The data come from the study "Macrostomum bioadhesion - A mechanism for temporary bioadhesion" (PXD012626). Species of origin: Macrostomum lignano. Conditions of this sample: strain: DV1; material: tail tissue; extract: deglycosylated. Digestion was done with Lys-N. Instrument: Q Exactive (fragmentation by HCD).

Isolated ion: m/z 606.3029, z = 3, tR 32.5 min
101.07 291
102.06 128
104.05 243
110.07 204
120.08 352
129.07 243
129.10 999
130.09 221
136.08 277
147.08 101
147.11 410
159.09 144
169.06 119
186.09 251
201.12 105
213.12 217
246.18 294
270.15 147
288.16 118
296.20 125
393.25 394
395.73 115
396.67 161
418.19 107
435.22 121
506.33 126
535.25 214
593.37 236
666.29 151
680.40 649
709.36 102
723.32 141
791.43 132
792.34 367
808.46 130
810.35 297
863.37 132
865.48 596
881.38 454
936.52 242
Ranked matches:
* KYEGGMGSAAGQSSLFVK | very high
Monoisotopic mass: 1815.8825 Da; Backbone bonds with an ion: 13 of 17; Organism: Macrostomum lignano; Observed mass: 1815.887 Da; Order not fixed by the main ion series: K1-G5
Annotation:
101.07 291 imm. Q
102.06 128 imm. E
104.05 243 imm. M
110.07 204 none
120.08 352 imm. F
129.07 243 int AG
129.10 999 y1-H2O
130.09 221 y1-NH3
136.08 277 imm. Y
147.08 101 none
147.11 410 y1
159.09 144 none
169.06 119 none
186.09 251 int GQ
201.12 105 int SL
213.12 217 none
246.18 294 y2
270.15 147 int SSL-H2O
288.16 118 int SSL
296.20 125 none
393.25 394 y3
395.73 115 y7-H2O++
396.67 161 b8-H2O++
418.19 107 none
435.22 121 int SSLF
506.33 126 y4
535.25 214 b5
593.37 236 y5
666.29 151 b6
680.40 649 y6
709.36 102 none
723.32 141 b7
791.43 132 y7-NH3
792.34 367 b8-H2O
808.46 130 y7
810.35 297 b8
863.37 132 b9-H2O
865.48 596 y8
881.38 454 b9
936.52 242 y9